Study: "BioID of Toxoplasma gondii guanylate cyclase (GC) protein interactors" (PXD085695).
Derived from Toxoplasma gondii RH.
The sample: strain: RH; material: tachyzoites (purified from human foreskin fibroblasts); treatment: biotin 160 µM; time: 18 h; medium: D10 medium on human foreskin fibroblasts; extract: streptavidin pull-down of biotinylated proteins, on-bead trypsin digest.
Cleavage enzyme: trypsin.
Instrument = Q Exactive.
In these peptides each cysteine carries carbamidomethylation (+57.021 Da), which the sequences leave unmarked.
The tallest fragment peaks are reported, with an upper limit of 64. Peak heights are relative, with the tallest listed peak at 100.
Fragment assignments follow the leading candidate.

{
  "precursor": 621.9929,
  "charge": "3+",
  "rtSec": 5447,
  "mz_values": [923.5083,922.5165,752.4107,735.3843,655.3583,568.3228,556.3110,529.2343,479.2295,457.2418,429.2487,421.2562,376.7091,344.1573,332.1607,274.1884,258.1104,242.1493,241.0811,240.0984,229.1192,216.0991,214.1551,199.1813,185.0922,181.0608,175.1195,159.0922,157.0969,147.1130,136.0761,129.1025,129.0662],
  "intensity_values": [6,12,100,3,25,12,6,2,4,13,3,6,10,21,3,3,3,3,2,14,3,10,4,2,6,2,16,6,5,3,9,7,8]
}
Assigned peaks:
157.0969,int(PS-CO)
175.1195,y(1)
185.0922,int(PS)
214.1551,int(QI-CO)
216.0991,b(2)
229.1192,int(VE)
240.0984,int(EQ-H2O)
242.1493,int(QI)
258.1104,int(EQ)
274.1884,y(2)
332.1607,int(PSF)
344.1573,b(3)
376.7091,y(6) 2+
421.2562,y(3)
429.2487,a(4)
457.2418,b(4)
479.2295,int(PSFF)
556.3110,b(5)
568.3228,y(4)
655.3583,y(5)
735.3843,y(6)-NH3
752.4107,y(6)
922.5165,y(8)
Candidates:
#1 SQQIVEQEGLPSFFVR | 0.99
Molecular formula: C84H130N22O26 | Calculated mass: 1862.9527 Da | Precursor error: +2.3 ppm | Bonds covered: 11 of 15 | Order not fixed by the main ion series: S1-Q2, E6-E8, G9-L10